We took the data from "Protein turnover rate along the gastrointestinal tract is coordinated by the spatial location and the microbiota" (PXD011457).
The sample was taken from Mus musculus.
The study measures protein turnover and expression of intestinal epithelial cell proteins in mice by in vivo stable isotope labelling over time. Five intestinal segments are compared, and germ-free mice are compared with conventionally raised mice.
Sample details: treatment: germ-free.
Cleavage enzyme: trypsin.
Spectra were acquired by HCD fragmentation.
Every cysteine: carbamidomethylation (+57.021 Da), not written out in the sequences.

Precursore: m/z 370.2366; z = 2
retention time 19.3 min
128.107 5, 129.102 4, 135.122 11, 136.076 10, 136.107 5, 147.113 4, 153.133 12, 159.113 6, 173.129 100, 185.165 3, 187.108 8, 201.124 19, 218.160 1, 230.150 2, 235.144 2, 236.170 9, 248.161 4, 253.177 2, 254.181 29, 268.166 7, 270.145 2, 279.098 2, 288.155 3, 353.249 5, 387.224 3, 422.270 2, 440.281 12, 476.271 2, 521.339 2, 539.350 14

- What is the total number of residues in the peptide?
  Number of residues: 7.

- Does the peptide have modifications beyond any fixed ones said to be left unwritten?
  Yes. Modification entry: a heavy SILAC label on K7.

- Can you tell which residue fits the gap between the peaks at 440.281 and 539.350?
  That is a gap of 99.069, so it matches valine (V) (residue mass 99.068).

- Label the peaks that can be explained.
  153.13 y1 +K[Label:13C(6)], 254.18 y2 +T, 353.25 y3 +V, 440.28 y4 +S, 539.35 y5 +V, 201.12 b2 +SL, 387.22 b4 +VS, 135.12 y1-H2O, 136.11 y1-NH3, 236.17 y2-H2O, 422.27 y4-H2O, 521.34 y5-H2O, 173.13 a2, 159.11 internal-VS-CO, 187.11 internal-VS, 270.15 internal-SVT-H2O, 288.16 internal-SVT

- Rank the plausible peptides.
  SLVSVTK[Label:13C(6)]
Est. probability: 99%

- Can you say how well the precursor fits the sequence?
  Compared with the calculated m/z (370.2364), the error amounts to +0.5 ppm.

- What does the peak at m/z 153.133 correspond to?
  That peak, m/z 153.133, is y1: the last residue (K), charge 1+.